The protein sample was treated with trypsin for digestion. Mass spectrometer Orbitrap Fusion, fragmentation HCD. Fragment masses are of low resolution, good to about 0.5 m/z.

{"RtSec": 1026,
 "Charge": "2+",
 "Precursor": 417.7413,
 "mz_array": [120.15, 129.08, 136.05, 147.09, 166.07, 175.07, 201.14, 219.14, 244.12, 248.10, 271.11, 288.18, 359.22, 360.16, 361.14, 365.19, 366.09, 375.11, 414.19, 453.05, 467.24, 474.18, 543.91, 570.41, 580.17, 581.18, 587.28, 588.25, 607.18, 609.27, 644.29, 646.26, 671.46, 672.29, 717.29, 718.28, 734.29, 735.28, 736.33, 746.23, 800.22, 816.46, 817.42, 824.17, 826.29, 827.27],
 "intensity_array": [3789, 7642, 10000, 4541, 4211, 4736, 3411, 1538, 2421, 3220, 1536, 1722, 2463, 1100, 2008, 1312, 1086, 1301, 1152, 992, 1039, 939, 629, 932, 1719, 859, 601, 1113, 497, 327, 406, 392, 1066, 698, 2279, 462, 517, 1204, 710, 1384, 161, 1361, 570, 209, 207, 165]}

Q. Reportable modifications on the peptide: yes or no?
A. Yes, it bears oxidation on M2.

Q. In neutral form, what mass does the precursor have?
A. Multiplying (m/z − 1.00728) by 2 gives a neutral mass of 833.468 Da.

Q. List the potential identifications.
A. VM[Oxidation]NLITK
Match probability: 0.99
Alternative assignments: none found

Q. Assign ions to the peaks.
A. 147.09 y1, 248.10 y2, 588.25 y5, 735.28 y6, 587.28 b5, 129.08 y1-H2O, 717.29 y6-H2O, 219.14 a2, 361.14 y3 or b3, 474.18 b4 or y4, 736.33 y6 isotope

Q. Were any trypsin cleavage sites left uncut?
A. None present.

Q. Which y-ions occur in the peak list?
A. y1, y2, y5 and y6.